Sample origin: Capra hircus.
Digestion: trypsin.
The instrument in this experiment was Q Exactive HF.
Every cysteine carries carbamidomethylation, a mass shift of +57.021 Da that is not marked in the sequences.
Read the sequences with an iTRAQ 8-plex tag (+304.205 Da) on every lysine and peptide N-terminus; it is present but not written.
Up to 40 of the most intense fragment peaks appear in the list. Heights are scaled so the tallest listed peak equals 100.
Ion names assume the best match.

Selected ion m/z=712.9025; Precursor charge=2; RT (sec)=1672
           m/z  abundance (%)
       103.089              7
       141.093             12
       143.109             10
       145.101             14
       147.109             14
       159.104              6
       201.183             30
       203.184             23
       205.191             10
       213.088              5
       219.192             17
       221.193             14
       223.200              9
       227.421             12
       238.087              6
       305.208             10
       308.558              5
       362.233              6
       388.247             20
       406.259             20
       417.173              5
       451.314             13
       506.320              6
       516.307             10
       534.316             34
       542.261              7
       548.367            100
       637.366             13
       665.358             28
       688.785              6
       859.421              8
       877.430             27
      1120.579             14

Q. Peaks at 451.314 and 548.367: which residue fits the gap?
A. Here the gap is 97.053, a match for proline (P) with its residue mass of 97.053.

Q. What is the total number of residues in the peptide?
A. It contains 7 residues.

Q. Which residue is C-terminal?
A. K, that is, lysine.

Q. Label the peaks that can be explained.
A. 451.31 [y1 +K]; 548.37 [y2 +P]; 406.26 [b1 +T]; 534.32 [b2 +Q]; 665.36 [b3 +M]; 877.43 [b5 +PD]; 516.31 [b2-H2O]; 859.42 [b5-H2O]; 506.32 [a2]; 637.37 [a3]; 213.09 [int PD]; 305.21 [whole tag]

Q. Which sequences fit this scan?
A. TQMPDPK
Reliability: 95%
Other contenders: none found

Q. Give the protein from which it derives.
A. Zinc finger protein 706 (A0A452ER12), residues 48 to 54 (other genes whose proteins hold it: 1).

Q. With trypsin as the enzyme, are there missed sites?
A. There are none.